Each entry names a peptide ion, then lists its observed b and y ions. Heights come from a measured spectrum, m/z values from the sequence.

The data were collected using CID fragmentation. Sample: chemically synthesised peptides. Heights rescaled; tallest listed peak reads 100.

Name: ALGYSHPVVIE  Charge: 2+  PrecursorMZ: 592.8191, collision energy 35
[185.128] 5 (b2)
[242.150] 2 (b3)
[261.145] 31 (y2)
[315.156] 1 (b6^2+)
[347.200] 1 (y6^2+)
[360.213] 5 (y3)
[405.213] 2 (b4)
[413.216] 1 (b8^2+)
[459.281] 1 (y4)
[462.751] 15 (b9^2+)
[492.245] 1 (b5)
[500.759] 5 (y9^2+)
[519.293] 40 (b10^2+)
[556.334] 7 (y5)
[557.301] 5 (y10^2+)
[629.304] 7 (b6)
[693.393] 3 (y6)
[726.357] 1 (b7)
[780.425] 12 (y7)
[825.425] 16 (b8)
[924.494] 100 (b9)
[943.488] 4 (y8)
[1000.510] 33 (y9)
[1037.578] 68 (b10)
[1113.594] 1 (y10)

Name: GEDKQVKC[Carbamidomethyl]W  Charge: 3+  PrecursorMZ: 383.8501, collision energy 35
[187.071] 14 (b2)
[205.097] 2 (y1)
[215.600] 1 (b4^2+)
[247.115] 1 (y3^2+)
[279.630] 3 (b5^2+)
[296.649] 2 (y4^2+)
[302.098] 1 (b3)
[329.164] 2 (b6^2+)
[360.679] 1 (y5^2+)
[365.128] 5 (y2)
[393.211] 1 (b7^2+)
[424.726] 2 (y6^2+)
[430.193] 2 (b4)
[473.227] 8 (b8^2+)
[482.239] 100 (y7^2+)
[493.223] 8 (y3)
[546.761] 1 (y8^2+)
[558.252] 2 (b5)
[592.291] 5 (y4)
[657.320] 1 (b6)
[720.350] 1 (y5)
[785.415] 1 (b7)

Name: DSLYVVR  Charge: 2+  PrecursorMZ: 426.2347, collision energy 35
[175.119] 12 (y1)
[203.066] 14 (b2)
[268.663] 1 (y4^2+)
[274.187] 17 (y2)
[316.150] 19 (b3)
[325.205] 12 (y5^2+)
[368.721] 2 (y6^2+)
[373.256] 44 (y3)
[479.214] 21 (b4)
[536.319] 100 (y4)
[578.282] 10 (b5)
[649.403] 35 (y5)
[677.350] 5 (b6)
[736.435] 1 (y6)

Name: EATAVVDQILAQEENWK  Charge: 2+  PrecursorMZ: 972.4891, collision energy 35
[302.135] 1 (b3)
[333.192] 7 (y2)
[373.172] 2 (b4)
[447.235] 16 (y3)
[472.240] 9 (b5)
[509.254] 1 (y8^2+)
[565.796] 1 (y9^2+)
[571.309] 6 (b6)
[576.278] 18 (y4)
[686.336] 4 (b7)
[687.338] 7 (y11^2+)
[705.320] 50 (y5)
[786.407] 1 (y13^2+)
[814.394] 7 (b8)
[821.925] 2 (y14^2+)
[833.379] 52 (y6)
[872.449] 2 (y15^2+)
[904.416] 100 (y7)
[907.968] 1 (y16^2+)
[927.478] 35 (b9)
[1017.500] 63 (y8)
[1040.562] 37 (b10)
[1111.599] 27 (b11)
[1130.584] 17 (y9)
[1239.658] 21 (b12)
[1258.643] 12 (y10)
[1368.701] 15 (b13)
[1373.670] 32 (y11)
[1472.738] 28 (y12)
[1497.743] 15 (b14)
[1571.806] 5 (y13)
[1611.786] 9 (b15)
[1642.844] 1 (y14)
[1797.865] 8 (b16)